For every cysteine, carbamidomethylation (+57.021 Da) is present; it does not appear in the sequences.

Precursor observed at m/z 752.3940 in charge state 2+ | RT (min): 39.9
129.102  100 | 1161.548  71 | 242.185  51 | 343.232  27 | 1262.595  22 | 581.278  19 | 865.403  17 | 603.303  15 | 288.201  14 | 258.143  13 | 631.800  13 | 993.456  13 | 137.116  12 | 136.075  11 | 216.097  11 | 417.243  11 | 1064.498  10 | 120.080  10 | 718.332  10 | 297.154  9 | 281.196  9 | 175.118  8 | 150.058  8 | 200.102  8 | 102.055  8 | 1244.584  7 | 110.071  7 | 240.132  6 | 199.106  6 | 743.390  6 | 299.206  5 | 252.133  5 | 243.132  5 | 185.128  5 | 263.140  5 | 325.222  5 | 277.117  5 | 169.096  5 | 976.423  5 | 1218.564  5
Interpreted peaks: 175.12: y1 | 288.20: y2 | 417.24: y3 | 603.30: y5 | 718.33: y6 | 865.40: y7 | 993.46: y8 | 1064.50: y9 | 1161.55: y10 | 581.28: y10++ | 1262.60: y11 | 631.80: y11++ | 242.19: b2 | 343.23: b3 | 976.42: y8-NH3 | 1244.58: y11-H2O | 325.22: b3-H2O | 743.39: precursor-H2O++ | 169.10: internal PA | 199.11: internal TP | 200.10: internal AQ | 243.13: internal EL | 297.15: internal PAQ | 102.06: imm(E) | 120.08: imm(F)
Peptide: LKTPAQFDADELR
Probability correct: 0.99
Also possible: n/a
PTMs: none | Formula: C66H106N18O22 | Matched intensity: 64% | Protein: Annexin A1 (ANXA1, P04083) | Protein's organism: Homo sapiens | Residues the ladder does not order: L1-K2, A9-D10

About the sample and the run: The sample was prepared from Homo sapiens. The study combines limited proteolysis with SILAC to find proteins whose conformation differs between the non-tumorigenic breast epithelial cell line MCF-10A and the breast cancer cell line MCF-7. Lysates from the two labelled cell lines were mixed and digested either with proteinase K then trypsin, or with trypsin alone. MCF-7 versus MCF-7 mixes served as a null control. Sample details: material: cell lysate; method: SILAC, Q Exactive; silac pair: MCF-10A vs MCF-7. How were the ions fragmented? By HCD.